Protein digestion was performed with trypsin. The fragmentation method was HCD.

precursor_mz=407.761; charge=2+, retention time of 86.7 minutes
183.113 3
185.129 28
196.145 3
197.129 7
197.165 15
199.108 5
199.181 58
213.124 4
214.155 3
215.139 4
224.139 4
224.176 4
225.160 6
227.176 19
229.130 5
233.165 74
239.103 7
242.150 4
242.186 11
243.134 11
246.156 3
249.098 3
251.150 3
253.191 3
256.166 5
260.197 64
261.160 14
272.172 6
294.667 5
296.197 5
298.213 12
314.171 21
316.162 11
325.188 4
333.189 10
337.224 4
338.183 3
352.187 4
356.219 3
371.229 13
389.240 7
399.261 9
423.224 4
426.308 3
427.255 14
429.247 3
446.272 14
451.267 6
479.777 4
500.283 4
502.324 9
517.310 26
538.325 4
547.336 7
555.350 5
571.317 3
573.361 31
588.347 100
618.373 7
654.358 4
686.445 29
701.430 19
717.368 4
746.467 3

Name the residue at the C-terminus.
Arginine, R.

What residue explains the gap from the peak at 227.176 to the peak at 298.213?
The residue matching the gap of 71.037 is alanine (A), residue mass 71.037.

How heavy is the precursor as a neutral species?
From (m/z − 1.00728) × 2 we get 813.507 Da.

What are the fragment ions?
246.156 [y2 +AR] | 333.189 [y3 +S] | 446.272 [y4 +L] | 517.310 [y5 +A] | 588.347 [y6 +A] | 701.430 [y7 +L] | 227.176 [b2 +LL] | 298.213 [b3 +A] | 229.130 [y2-NH3] | 316.162 [y3-NH3] | 429.247 [y4-NH3] | 500.283 [y5-NH3] | 571.317 [y6-NH3] | 199.181 [a2] | 256.166 [int(LAA)]

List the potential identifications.
1) LLAALSAR [0.99]

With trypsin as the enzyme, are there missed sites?
None present.

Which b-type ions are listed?
b2 and b3.

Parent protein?
Uncharacterized protein (CT1409, Q8KCK6), residues 156 to 163.